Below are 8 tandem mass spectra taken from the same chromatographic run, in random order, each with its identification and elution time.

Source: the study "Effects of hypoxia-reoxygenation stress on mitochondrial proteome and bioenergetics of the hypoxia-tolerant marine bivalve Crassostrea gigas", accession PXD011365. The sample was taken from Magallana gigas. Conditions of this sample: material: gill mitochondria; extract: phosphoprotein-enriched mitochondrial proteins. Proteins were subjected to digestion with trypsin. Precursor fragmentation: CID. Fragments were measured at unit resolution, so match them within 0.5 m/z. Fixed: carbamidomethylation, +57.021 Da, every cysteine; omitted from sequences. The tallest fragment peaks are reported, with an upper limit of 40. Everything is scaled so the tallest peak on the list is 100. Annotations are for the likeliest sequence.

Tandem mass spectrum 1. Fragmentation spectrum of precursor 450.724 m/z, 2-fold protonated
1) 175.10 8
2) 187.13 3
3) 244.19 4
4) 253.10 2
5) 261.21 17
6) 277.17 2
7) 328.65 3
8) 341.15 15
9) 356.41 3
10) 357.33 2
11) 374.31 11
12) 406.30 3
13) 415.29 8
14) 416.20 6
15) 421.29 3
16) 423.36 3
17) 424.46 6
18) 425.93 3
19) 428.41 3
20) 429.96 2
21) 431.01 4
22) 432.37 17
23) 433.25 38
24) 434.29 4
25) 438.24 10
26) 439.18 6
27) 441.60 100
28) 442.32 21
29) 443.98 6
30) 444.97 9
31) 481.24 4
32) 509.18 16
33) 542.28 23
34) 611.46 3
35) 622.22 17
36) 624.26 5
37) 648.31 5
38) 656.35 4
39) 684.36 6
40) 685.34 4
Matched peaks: 261.21 is y2+ +NK; 374.31 is y3+ +L; 542.28 is y5+ +PA; 656.35 is y6+ +N; 244.19 is y2-NH3+; 341.15 is b3-H2O+; 438.24 is b4-H2O+; 509.18 is b5-H2O+; 622.22 is b6-H2O+; 441.60 is prec-H2O++
Best hit: EDNPALNK [99%]
Retention time: 15.6 min

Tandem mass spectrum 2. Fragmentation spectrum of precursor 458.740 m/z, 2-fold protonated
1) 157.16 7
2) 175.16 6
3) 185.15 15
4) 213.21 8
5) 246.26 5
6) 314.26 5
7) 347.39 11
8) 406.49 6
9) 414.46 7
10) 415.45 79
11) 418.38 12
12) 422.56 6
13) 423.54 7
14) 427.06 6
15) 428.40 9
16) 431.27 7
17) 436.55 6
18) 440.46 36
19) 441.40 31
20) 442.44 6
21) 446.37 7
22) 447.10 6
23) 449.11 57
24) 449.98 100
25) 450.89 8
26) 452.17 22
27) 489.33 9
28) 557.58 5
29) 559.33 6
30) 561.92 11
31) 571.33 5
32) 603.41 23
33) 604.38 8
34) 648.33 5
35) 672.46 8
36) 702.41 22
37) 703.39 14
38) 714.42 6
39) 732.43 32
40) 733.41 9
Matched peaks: 246.26 is y2+ +VK; 347.39 is y3+ +T; 418.38 is y4+ +A; 489.33 is y5+ +A; 603.41 is y6+ +N; 732.43 is y7+ +E; 415.45 is y8++ +P; 185.15 is b2+ +SP; 314.26 is b3+ +E; 714.42 is y7-H2O+; 157.16 is a2+; 449.98 is prec-H2O++; 604.38 is y6+ isotope; 733.41 is y7+ isotope
Best hit: SPENAATVK [99%]
Retention time: 9.3 min

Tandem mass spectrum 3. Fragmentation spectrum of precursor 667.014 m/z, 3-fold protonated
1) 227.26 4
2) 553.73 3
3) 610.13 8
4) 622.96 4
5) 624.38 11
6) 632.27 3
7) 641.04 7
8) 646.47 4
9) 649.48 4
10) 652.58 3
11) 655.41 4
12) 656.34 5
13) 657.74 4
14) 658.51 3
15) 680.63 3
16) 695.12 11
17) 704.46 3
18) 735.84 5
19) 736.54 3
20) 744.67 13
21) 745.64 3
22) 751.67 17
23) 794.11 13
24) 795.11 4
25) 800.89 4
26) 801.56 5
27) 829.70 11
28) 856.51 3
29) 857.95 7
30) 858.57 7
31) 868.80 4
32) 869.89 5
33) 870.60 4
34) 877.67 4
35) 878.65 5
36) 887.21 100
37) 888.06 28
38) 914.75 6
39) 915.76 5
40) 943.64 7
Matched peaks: 680.63 is y11++; 744.67 is y12++ +Q; 794.11 is y13++ +V; 829.70 is y14++ +A; 887.21 is y15++ +D; 943.64 is y16++ +L; 227.26 is b2+ +LL
Best hit: LLDAVQNNEPLVHDFFK [99%]
Retention time: 124.4 min

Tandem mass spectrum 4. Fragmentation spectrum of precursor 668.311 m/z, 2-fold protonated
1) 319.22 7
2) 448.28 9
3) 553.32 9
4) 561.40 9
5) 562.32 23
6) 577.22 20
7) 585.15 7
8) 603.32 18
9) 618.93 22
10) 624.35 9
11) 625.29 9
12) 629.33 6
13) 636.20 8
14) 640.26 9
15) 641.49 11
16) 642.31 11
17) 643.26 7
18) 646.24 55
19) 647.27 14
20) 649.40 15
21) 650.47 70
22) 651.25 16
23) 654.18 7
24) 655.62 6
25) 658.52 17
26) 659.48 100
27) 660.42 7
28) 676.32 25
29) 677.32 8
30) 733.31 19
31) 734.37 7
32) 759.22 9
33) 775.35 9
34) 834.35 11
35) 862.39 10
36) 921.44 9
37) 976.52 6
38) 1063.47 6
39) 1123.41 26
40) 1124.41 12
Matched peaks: 646.24 is y5+; 733.31 is y6+ +S; 834.35 is y7+ +T; 921.44 is y8+ +S; 1123.41 is y10+ +SD; 562.32 is y10++; 618.93 is y11++ +L; 603.32 is b6+; 629.33 is y5-NH3+; 553.32 is y10-H2O++; 585.15 is b6-H2O+; 659.48 is prec-H2O++; 647.27 is y5+ isotope; 734.37 is y6+ isotope; 1124.41 is y10+ isotope
Best hit: VLSDSTSPCQNK [99%]
Retention time: 22.4 min

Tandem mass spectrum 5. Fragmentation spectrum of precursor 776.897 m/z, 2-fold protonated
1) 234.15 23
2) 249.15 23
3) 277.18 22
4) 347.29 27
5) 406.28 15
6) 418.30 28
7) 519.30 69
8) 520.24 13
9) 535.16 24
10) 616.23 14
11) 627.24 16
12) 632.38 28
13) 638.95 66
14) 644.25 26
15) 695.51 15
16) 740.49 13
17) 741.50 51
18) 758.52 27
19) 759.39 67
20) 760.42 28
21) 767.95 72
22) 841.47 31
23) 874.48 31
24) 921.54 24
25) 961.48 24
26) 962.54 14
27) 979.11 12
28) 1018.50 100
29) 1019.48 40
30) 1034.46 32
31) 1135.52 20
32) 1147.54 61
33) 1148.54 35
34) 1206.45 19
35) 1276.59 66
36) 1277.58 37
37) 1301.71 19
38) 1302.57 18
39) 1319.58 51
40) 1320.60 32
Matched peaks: 234.15 is y2+ +SK; 347.29 is y3+ +I; 418.30 is y4+ +A; 519.30 is y5+ +T; 632.38 is y6+ +I; 760.42 is y7+ +Q; 874.48 is y8+ +N; 961.48 is y9+ +S; 1018.50 is y10+ +G; 1147.54 is y11+ +E; 1276.59 is y12+ +E; 638.95 is y12++; 695.51 is y13++ +I; 277.18 is b2+ +YI; 406.28 is b3+ +E; 535.16 is b4+ +E; 1034.46 is b9+; 1135.52 is b10+ +T; 1206.45 is b11+ +A; 1319.58 is b12+ +I; 1301.71 is b12-H2O+; 249.15 is a2+; 767.95 is prec-H2O++; 520.24 is y5+ isotope; 962.54 is y9+ isotope; 1019.48 is y10+ isotope; 1148.54 is y11+ isotope; 1277.58 is y12+ isotope; 1320.60 is b12+ isotope
Best hit: YIEEGSNQITAISK [99%]
Retention time: 62.6 min

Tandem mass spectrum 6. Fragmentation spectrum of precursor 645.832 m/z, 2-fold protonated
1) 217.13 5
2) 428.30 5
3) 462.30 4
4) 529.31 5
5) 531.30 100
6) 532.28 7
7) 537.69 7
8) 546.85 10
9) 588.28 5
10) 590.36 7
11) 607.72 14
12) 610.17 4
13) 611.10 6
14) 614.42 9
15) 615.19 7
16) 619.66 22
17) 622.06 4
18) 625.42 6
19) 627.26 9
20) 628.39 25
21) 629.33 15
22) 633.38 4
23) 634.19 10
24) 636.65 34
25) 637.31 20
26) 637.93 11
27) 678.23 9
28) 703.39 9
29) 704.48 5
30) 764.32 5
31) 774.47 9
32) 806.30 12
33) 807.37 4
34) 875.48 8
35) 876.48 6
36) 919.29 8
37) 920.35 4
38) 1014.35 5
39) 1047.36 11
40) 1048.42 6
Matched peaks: 462.30 is y4+; 590.36 is y5+ +Q; 703.39 is y6+ +L; 774.47 is y7+ +A; 875.48 is y8+ +T; 217.13 is b2+ +SE; 588.28 is b6+; 1014.35 is b10-NH3+; 636.65 is prec-H2O++; 704.48 is y6+ isotope
Best hit: SEAQTALQDSLK [99%]
Retention time: 59.9 min

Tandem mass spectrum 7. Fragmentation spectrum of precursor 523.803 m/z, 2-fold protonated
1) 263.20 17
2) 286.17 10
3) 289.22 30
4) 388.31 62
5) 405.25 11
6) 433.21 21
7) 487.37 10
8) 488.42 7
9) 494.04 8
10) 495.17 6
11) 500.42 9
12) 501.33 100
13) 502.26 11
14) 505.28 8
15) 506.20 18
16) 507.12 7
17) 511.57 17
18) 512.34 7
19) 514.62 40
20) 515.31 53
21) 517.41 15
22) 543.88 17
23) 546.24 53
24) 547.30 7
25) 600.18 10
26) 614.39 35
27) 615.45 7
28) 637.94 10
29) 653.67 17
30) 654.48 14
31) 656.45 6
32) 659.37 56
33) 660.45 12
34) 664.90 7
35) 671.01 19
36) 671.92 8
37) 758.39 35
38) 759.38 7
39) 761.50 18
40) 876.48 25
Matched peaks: 289.22 is y2+ +NR; 388.31 is y3+ +V; 501.33 is y4+ +L; 614.39 is y5+ +I; 761.50 is y6+ +F; 876.48 is y7+ +D; 286.17 is b3+ +GLD; 433.21 is b4+ +F; 546.24 is b5+ +I; 659.37 is b6+ +L; 758.39 is b7+ +V; 405.25 is a4+; 514.62 is prec-H2O++; 502.26 is y4+ isotope; 547.30 is b5+ isotope; 615.45 is y5+ isotope; 660.45 is b6+ isotope; 759.38 is b7+ isotope
Best hit: GLDFILVNR [99%]
Retention time: 110.9 min

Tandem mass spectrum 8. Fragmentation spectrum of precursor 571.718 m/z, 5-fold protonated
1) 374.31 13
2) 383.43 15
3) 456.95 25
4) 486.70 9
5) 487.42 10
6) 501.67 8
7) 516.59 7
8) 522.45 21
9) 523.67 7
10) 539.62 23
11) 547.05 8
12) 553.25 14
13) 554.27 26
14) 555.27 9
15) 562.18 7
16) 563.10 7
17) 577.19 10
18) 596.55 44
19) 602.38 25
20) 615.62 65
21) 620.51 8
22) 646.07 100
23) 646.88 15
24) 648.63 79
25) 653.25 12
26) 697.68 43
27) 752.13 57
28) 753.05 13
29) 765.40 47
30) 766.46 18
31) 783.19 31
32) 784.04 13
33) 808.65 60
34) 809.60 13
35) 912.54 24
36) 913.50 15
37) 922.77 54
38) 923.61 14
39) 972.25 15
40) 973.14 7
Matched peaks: 374.31 is y3+ +VQK; 487.42 is y4+ +L; 602.38 is y5+ +D; 765.40 is y6+ +Y; 383.43 is y6++; 912.54 is y7+ +F; 456.95 is y7++; 620.51 is y10++ +LDV; 783.19 is y13++ +PDL; 547.05 is b10++; 596.55 is b11++ +V; 646.07 is b12++ +V; 752.13 is b14++ +PD; 808.65 is b15++ +L; 539.62 is b15+++; 577.19 is b16+++ +L; 922.77 is b17++ +D; 615.62 is b17+++; 648.63 is b18+++ +V; 697.68 is b19+++ +F; 972.25 is b18++ or y17-H2O++; 766.46 is y6+ isotope; 913.50 is y7+ isotope
Best hit: LSDDKVVHVVVVPDLLDVFYDLVQK [99%]
Retention time: 158.9 min